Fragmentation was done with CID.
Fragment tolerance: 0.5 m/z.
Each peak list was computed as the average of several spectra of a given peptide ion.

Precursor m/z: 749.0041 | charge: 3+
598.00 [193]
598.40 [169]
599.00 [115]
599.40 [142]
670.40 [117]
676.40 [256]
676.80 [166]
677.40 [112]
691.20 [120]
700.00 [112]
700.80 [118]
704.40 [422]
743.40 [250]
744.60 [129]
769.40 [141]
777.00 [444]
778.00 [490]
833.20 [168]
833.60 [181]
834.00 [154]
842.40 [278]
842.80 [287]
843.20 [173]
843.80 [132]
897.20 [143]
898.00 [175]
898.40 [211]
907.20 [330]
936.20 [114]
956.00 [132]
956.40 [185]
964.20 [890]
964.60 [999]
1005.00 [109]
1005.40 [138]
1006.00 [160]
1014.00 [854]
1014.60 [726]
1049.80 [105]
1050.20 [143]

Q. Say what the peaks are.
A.
- 691.20: b6
- 704.40: y12²⁺
- 778.00: y13²⁺
- 842.40: y14²⁺
- 907.20: y15²⁺
- 964.60: y16²⁺
- 1014.00: y17²⁺
- 1049.80: y18²⁺ or b18²⁺

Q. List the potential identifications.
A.
* FAVDEEFPDLSQHNNHMSK | 99%

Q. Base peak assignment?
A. Peak m/z 964.60 -> y16²⁺: the last 16 residues (DEEFPDLSQHNNHMSK), charge 2+.

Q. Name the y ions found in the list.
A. y12, y13, y14, y15, y16 and y17.

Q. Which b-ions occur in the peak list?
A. b6.